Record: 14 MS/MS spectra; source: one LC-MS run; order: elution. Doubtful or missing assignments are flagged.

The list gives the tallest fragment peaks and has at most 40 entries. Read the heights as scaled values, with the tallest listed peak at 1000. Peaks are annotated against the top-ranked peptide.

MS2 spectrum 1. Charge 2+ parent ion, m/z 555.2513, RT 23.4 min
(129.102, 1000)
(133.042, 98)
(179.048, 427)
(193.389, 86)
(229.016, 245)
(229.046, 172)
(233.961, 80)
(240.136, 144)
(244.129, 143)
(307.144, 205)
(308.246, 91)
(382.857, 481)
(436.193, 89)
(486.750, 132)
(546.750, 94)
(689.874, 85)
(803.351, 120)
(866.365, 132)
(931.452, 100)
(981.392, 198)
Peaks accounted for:
179.048	y(1)+ +C(cam)
307.144	y(2)+ +K
436.193	y(3)+ +E
866.365	y(7)+
981.392	y(8)+ +D
244.129	b(2)+ +KD
803.351	b(7)+
931.452	b(8)+ +K
133.042	C(cam) immonium
Match: KDGLEMEKC(cam)
Estimated confidence: 99%
Modifications: carbamidomethylation on C9; Calculated monoisotopic mass: 1108.4893 Da; Precursor error: -1.1 ppm; Residues the ladder does not order: G3-M6

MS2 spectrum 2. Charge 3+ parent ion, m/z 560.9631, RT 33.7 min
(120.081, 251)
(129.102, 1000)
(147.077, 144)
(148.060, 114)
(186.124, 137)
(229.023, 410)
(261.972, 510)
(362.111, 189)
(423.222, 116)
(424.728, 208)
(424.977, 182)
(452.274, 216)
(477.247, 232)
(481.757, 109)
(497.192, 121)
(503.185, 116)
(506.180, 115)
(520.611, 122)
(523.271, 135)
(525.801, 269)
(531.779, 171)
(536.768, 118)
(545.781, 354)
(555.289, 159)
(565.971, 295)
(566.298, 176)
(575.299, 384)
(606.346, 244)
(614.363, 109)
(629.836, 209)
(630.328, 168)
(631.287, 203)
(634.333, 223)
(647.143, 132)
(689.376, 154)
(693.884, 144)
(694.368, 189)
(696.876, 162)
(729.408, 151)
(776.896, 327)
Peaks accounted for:
148.060	y(1)+ +E
423.222	y(3)+ +KF
525.801	y(8)++
696.876	y(12)++
776.896	y(13)++ +C(cam)
631.287	b(6)+
629.836	b(11)++
693.884	b(12)++ +K
555.289	p-NH3+++
120.081	F immonium
Match: KC(cam)GGIDKRTIEKFE
Estimated confidence: 90%
Modifications: carbamidomethylation on C2; Calculated monoisotopic mass: 1679.8665 Da; Precursor error: +0.6 ppm; Residues the ladder does not order: G3-D6, K7-E11

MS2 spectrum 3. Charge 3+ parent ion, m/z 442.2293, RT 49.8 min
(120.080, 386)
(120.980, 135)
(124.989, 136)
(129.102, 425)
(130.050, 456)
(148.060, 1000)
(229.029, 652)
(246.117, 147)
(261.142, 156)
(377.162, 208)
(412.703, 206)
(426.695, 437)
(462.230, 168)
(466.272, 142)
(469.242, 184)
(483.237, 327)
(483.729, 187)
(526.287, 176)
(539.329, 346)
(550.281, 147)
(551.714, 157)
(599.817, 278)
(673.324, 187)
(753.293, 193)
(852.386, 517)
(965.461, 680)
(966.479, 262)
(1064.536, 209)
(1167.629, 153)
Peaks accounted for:
148.060	y(1)+ +E
261.142	y(2)+ +L
377.162	b(6)++
852.386	b(7)+ +V
426.695	b(7)++
965.461	b(8)+ +L
483.237	b(8)++
1064.536	b(9)+ +V
130.050	y(1)-H2O+
Match: KEHDQDVLVLE
Estimated confidence: 99%
Modifications: none; Calculated monoisotopic mass: 1323.6670 Da; Precursor error: -0.7 ppm; Residues the ladder does not order: K1-D6

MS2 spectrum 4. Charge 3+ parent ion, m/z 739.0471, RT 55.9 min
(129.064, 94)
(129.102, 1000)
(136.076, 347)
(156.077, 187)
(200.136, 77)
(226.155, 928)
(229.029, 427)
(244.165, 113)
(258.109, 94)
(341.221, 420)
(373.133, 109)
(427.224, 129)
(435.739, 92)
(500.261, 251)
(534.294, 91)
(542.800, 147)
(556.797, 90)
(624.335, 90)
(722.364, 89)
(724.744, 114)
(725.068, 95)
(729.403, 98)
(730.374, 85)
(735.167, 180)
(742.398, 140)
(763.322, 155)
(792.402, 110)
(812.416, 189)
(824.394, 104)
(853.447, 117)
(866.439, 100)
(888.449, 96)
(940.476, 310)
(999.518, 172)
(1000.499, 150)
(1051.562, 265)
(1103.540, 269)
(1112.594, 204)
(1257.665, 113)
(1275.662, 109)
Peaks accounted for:
244.165	y(2)+ +KP
341.221	y(3)+ +P
812.416	y(7)+
940.476	y(8)+ +Q
1103.540	y(9)+ +Y
129.102	b(2)++ +KK
742.398	b(6)+
999.518	b(8)+ +EQ
500.261	b(8)++
1112.594	b(9)+ +L
556.797	b(9)++
1275.662	b(10)+ +Y
226.155	y(2)-H2O+
853.447	b(7)-H2O+
427.224	b(7)-H2O++
1257.665	b(10)-H2O+
258.109	internal EQ
136.076	Y immonium
Match: KKNEELEQLYQDQEVPKP
Estimated confidence: 90%
Modifications: none; Calculated monoisotopic mass: 2214.1168 Da; Precursor error: +1.2 ppm; Residues the ladder does not order: N3-L6, E7-Q8, D12-V15, K17-P18

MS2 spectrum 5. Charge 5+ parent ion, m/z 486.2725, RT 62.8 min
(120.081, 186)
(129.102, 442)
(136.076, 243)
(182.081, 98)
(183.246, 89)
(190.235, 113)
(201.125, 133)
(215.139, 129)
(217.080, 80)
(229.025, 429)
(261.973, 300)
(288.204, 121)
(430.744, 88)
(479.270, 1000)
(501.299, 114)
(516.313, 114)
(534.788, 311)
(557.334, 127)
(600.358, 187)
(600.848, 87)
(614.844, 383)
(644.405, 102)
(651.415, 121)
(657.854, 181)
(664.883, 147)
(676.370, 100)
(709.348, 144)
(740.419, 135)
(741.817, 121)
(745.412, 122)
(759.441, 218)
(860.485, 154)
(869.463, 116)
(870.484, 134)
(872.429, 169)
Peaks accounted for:
288.204	y(2)+ +RI
516.313	y(4)+ +VE
644.405	y(5)+ +K
759.441	y(6)+ +D
860.485	y(7)+ +T
430.744	y(7)++
479.270	y(8)++ +P
657.854	y(11)++ +DIE
501.299	b(5)+
557.334	b(10)++
614.844	b(11)++ +D
534.788	y(9)-H2O++
740.419	b(7)-H2O+
215.139	internal TL
Match: KTLTGKEIEIDIEPTDKVERI
Estimated confidence: 90%
Modifications: none; Calculated monoisotopic mass: 2426.3268 Da; Precursor error: -0.3 ppm; Residues the ladder does not order: K1-G5, K6-I10, I12-E13, V18-E19, R20-I21

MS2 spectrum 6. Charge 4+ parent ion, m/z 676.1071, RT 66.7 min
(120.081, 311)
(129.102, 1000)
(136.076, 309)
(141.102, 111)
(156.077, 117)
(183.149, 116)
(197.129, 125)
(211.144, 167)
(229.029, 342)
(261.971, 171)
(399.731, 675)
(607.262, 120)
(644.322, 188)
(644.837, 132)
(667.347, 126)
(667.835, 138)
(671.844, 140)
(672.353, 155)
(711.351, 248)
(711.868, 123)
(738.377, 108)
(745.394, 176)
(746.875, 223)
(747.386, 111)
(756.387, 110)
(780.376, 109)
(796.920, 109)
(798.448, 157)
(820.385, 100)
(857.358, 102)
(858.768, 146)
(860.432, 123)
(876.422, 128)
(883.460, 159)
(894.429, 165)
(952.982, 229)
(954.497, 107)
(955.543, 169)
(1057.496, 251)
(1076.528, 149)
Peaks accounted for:
798.448	y(7)+
399.731	y(7)++
711.351	y(12)++
746.875	y(13)++ +A
883.460	b(8)+
211.144	b(4)-NH3++
671.844	p-NH3++++
Match: KPLVLC(cam)GDLNVAHEEIDLRNPKGN
Estimated confidence: 60%

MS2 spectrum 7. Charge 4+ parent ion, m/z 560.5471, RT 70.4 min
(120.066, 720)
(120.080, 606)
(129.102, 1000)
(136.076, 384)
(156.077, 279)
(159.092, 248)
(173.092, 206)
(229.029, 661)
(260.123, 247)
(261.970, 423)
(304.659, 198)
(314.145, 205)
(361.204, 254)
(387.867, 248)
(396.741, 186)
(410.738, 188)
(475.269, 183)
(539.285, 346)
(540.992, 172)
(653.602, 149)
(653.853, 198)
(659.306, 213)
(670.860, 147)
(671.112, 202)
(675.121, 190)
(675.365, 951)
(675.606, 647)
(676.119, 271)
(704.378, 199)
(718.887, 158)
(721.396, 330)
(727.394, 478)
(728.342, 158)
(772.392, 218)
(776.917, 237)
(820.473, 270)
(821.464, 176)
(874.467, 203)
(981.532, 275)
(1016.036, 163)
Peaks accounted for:
120.066	y(1)+ +T
304.659	b(6)++
721.396	b(7)+ +L
361.204	b(7)++
820.473	b(8)+ +V
410.738	b(8)++
539.285	b(10)++ +QE
874.467	b(17)++
981.532	b(19)++ +VD
173.092	y(2)-H2O+
260.123	y(3)-H2O+
704.378	b(7)-NH3+
1016.036	b(20)-H2O++
Match: KEGHVGLVQELLGRGSSVDSAT
Estimated confidence: 90%
Modifications: none; Calculated monoisotopic mass: 2238.1604 Da; Precursor error: -0.5 ppm; Residues the ladder does not order: K1-G6, Q9-E10, L11-S17, V18-D19, S20-A21

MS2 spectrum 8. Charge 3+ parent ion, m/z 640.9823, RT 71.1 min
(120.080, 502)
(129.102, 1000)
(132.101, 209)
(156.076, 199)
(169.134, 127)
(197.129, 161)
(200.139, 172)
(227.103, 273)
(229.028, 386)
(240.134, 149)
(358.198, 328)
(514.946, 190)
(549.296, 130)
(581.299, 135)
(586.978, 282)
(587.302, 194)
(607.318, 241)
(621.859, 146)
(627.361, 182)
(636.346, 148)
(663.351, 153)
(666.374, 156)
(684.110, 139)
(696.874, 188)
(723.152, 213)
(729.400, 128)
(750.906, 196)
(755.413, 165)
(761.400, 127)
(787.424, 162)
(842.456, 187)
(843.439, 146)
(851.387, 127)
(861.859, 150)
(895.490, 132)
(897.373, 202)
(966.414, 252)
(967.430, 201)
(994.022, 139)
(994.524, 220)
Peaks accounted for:
132.101	y(1)+ +L
607.318	y(5)+
851.387	y(7)+ +ED
966.414	y(8)+ +D
200.139	b(2)+ +KA
240.134	b(3)-NH3+
120.080	b(3)-H2O++
Match: KAGTQIENIDEDFRDGL
Estimated confidence: 90%
Modifications: none; Calculated monoisotopic mass: 1919.9225 Da; Precursor error: +1.3 ppm; Residues the ladder does not order: K1-A2, G3-I9, E11-D12, F13-G16

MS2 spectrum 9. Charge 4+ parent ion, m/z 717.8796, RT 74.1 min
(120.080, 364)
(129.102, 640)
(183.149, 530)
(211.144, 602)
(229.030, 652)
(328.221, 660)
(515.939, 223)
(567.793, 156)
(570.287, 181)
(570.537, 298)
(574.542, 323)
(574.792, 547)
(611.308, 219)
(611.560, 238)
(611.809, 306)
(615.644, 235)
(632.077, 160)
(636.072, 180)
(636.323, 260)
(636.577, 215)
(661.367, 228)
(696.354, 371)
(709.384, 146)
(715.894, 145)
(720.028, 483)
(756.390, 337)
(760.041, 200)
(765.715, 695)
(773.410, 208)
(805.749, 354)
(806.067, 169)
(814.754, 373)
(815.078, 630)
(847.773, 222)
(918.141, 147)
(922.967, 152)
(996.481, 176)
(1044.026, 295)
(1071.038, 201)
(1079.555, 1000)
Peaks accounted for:
328.221	y(3)+ +PLV
661.367	b(12)++
773.410	b(14)++ +HS
515.939	b(14)+++
922.967	b(17)++ +PSD
615.644	b(17)+++
1044.026	b(19)++ +LE
696.354	b(19)+++
1079.555	b(20)++ +A
720.028	b(20)+++
765.715	b(21)+++ +H
814.754	b(22)+++ +F
847.773	b(23)+++ +V
1071.038	b(20)-NH3++
183.149	internal PL-CO
211.144	internal PL
120.080	F immonium
Match: KAVESLRAISHEHSPSDLEAHFVPLV
Estimated confidence: 90%
Modifications: none; Calculated monoisotopic mass: 2867.4930 Da; Precursor error: -1.3 ppm; Residues the ladder does not order: K1-E12, H13-S14, P15-D17, L18-E19, P24-V26

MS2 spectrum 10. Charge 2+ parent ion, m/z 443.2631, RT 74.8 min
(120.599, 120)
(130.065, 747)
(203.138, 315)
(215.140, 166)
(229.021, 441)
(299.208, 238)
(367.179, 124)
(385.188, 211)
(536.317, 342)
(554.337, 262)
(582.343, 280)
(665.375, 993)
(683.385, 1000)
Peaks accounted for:
203.138	y(2)+ +LA
299.208	b(3)+ +KGL
582.343	b(5)+ +PW
683.385	b(6)+ +T
665.375	b(6)-H2O+
215.140	internal TL
367.179	internal PWT-H2O
385.188	internal PWT
Match: KGLPWTLA
Estimated confidence: 90%
Modifications: none; Calculated monoisotopic mass: 884.5120 Da; Precursor error: -0.4 ppm; Residues the ladder does not order: K1-L3, P4-W5, L7-A8

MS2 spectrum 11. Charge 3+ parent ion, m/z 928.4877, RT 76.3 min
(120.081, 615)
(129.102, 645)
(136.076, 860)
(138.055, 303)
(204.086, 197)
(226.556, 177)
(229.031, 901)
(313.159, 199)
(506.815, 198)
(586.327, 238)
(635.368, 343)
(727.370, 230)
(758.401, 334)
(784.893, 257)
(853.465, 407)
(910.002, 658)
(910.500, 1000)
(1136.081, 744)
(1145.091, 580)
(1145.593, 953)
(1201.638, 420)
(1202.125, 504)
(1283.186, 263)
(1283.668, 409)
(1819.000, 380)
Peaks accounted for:
635.368	b(14)++
853.465	b(18)++
1819.000	b(19)+ +I
910.002	b(19)++
1145.091	b(24)++
1201.638	b(25)++ +I
1283.186	b(26)++ +Y
1136.081	b(24)-H2O++
120.081	F immonium
136.076	Y immonium
910.500	b(19)++ iso1
1145.593	b(24)++ iso1
Match: KGPKGLGFSIAGGVGNQHIPGDNSIYVT
Estimated confidence: 60%

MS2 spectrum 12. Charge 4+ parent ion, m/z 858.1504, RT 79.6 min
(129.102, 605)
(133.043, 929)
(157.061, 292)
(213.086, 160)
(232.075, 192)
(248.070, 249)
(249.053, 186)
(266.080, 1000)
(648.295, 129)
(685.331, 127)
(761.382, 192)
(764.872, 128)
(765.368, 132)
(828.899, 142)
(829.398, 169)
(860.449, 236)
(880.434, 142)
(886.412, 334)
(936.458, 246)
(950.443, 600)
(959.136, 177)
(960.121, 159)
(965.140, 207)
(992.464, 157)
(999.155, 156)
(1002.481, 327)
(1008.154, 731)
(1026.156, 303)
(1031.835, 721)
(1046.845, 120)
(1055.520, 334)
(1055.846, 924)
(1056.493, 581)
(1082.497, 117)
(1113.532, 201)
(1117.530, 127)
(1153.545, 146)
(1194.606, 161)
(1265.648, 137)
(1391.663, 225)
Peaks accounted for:
266.080	y(2)+ +C(cam)S
648.295	b(5)+
761.382	b(6)+ +L
860.449	b(7)+ +V
1391.663	b(12)+
764.872	b(13)++ +H
828.899	b(14)++ +Q
886.412	b(15)++ +D
950.443	b(16)++ +Q
1056.493	b(18)++ +PD
965.140	b(26)+++
1008.154	b(27)+++ +E
1031.835	b(28)+++ +A
1055.520	b(29)+++ +A
248.070	y(2)-H2O+
213.086	internal PD
232.075	internal AC(cam)
133.043	C(cam) immonium
765.368	b(13)++ iso1
829.398	b(14)++ iso1
1055.846	b(29)+++ iso1
Match: KNFEELVSDSELHQDQPDILGRSPASEAAC(cam)S
Estimated confidence: 90%
Modifications: carbamidomethylation on C30; Calculated monoisotopic mass: 3428.5790 Da; Precursor error: -1.9 ppm; Residues the ladder does not order: K1-E5, S8-L12, P17-D18, I19-S26, C30-S31

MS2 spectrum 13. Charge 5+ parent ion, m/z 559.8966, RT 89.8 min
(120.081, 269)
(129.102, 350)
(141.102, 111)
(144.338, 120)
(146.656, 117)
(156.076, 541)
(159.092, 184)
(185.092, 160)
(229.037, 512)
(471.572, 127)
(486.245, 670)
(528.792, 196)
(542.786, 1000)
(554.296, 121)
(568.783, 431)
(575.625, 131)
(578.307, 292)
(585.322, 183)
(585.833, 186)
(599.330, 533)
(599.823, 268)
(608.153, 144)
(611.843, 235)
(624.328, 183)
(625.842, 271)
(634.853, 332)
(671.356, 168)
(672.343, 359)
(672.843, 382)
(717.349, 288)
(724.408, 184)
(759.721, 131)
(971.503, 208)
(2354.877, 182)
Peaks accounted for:
156.076	y(1)+ +H
724.408	y(6)+
672.343	y(12)++
971.503	b(8)+
486.245	b(8)++
542.786	b(9)++ +L
599.330	b(10)++ +I
634.853	b(11)++ +A
624.328	b(5)-H2O+
625.842	b(11)-H2O++
185.092	internal PS
159.092	W immonium
672.843	y(12)++ iso1
Match: KDQRNTLDLIAPSPADAQHWVLGLH
Estimated confidence: 90%
Modifications: none; Calculated monoisotopic mass: 2794.4515 Da; Precursor error: -1.7 ppm; Residues the ladder does not order: K1-D8, P12-S13, P14-H19, W20-L24

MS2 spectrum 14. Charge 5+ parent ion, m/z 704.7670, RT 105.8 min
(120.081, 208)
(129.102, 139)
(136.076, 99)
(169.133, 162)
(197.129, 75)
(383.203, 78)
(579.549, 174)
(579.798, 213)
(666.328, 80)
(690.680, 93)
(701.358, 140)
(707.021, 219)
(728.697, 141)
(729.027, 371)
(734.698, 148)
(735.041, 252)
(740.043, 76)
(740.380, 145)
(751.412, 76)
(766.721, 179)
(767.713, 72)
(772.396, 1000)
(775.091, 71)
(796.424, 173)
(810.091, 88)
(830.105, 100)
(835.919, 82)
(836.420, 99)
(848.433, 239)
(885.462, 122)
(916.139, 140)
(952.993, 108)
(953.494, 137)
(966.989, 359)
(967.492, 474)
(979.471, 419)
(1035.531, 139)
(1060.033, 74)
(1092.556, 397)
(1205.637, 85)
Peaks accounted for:
383.203	y(3)+ +HNL
1060.033	y(19)++
707.021	y(19)+++
772.396	y(21)+++ +PV
810.091	y(22)+++ +L
701.358	b(6)+
848.433	b(7)+ +F
979.471	b(8)+ +M
1092.556	b(9)+ +I
1205.637	b(10)+ +L
740.043	b(20)+++
916.139	b(25)+++
169.133	internal PV-CO
197.129	internal PV
120.081	F immonium
136.076	Y immonium
740.380	b(20)+++ iso1
Match: KLAMQEFMILPVGAANFREAMRIGAEVYHNL
Estimated confidence: 90%
Modifications: none; Calculated monoisotopic mass: 3518.7989 Da; Precursor error: -0.1 ppm; Residues the ladder does not order: K1-E6, P11-V12, G13-A20, M21-A25, E26-Y28, H29-L31

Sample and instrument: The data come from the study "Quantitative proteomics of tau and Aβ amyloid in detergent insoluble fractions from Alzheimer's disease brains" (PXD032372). Biological source: Homo sapiens. Conditions of this sample: material: frontal cortex; clinical group: Alzheimer's disease. Peptides were generated by digestion with Lys-N. Instrument: Orbitrap Eclipse, HCD.